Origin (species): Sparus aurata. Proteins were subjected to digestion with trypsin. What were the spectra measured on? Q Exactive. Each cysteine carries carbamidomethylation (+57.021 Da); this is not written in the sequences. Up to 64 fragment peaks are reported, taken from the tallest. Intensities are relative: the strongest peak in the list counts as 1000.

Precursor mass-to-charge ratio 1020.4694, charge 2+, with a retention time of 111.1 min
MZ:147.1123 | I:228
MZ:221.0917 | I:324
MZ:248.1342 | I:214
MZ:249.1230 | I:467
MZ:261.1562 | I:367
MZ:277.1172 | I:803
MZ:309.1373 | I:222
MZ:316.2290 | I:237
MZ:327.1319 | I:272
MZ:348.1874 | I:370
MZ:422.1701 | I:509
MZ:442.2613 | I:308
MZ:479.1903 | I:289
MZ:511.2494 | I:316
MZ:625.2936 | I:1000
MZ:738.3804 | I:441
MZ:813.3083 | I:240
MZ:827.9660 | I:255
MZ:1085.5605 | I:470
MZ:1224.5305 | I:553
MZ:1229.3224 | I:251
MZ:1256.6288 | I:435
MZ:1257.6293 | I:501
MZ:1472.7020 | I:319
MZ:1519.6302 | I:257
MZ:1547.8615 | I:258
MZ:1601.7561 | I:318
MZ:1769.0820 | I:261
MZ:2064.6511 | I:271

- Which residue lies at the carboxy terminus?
  K (lysine).

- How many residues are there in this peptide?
  Peptide length = 18 residues.

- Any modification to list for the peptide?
  No modification to report.

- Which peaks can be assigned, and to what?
  y1 +K = 147.1123 | y2 +N = 261.1562 | y3 +S = 348.1874 | y4 +Y = 511.2494 | y5 +N = 625.2936 | y6 +I = 738.3804 | y9 +FSL = 1085.5605 | y11 +GN = 1256.6288 | y13 +SE = 1472.7020 | b2 +EF = 277.1172 | b3-H2O = 422.1701 | b4-H2O = 479.1903 | a2 = 249.1230 | int. YG = 221.0917 | y11 isotope = 1257.6293

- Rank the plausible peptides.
  EFYGASEGNFSLINYSNK
Confidence: 0.99
Competing matches: n/a

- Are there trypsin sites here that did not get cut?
  Missed sites: 0.